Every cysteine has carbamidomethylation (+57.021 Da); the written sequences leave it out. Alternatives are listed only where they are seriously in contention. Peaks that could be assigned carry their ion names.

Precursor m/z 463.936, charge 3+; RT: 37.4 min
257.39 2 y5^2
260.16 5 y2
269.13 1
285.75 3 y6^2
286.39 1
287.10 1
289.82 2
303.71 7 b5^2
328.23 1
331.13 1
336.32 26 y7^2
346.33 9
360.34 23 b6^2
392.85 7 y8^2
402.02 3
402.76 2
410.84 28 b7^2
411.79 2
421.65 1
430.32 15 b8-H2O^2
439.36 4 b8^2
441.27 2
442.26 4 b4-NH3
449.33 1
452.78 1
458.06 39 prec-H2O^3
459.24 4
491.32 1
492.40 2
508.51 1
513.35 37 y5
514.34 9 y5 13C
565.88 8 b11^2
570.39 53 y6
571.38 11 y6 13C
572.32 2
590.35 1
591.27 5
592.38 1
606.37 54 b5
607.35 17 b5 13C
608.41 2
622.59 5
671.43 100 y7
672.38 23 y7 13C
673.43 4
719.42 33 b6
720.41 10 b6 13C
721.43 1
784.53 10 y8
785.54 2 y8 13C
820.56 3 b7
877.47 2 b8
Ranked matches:
#1 KAQMFITGPGVIK - 99%
Molecular formula: C64H108N16O16S; Calculated monoisotopic mass: 1388.7850 Da; Cleavages seen: 5 of 12; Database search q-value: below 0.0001; Protein's organism: Cutibacterium granulosum; Residues the ladder does not order: K1-F5, P9-V11, I12-K13

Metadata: The biological source of the sample is Cutibacterium granulosum DSM 20700. Digestion of the proteins employed trypsin. Instrument: Orbitrap Fusion Lumos (fragmentation by CID). Fragment masses are of low resolution, good to about 0.5 m/z.